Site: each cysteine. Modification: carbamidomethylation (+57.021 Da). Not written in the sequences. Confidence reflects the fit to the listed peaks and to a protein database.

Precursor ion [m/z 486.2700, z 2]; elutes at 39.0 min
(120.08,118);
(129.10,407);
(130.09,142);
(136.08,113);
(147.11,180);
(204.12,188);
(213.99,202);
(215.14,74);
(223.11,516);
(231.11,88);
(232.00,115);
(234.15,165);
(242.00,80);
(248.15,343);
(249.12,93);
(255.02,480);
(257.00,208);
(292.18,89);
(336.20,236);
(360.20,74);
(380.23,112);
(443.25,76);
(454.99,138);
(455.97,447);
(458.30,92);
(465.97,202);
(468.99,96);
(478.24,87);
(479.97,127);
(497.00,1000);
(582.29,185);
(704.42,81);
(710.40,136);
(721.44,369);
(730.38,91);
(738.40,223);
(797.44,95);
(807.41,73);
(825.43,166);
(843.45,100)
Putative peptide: SYARLFSK
Estimated confidence: secure, 98%
Formula: C45H70N12O12 | Calculated mass: 970.5236 Da | Precursor error: +1.9 ppm | Explained intensity: 37% | Backbone bonds with an ion: 4 of 7 | From protein: SUMO-activating enzyme subunit 2 (UBA2, Q9UBT2) | Residues: 317-324
Identified fragments: 120.08 = immonium F, 129.10 = y1-18, 130.09 = y1-17, 136.08 = immonium Y, 147.11 = y1, 223.11 = a2, 231.11 = b4-17^2+, 234.15 = y2, 478.24 = b4, 710.40 = a6, 721.44 = y6, 738.40 = b6, 797.44 = a7, 807.41 = b7-18, 825.43 = b7

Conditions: This one is from Homo sapiens. Proteolytic enzyme: trypsin. Precursor fragmentation: HCD.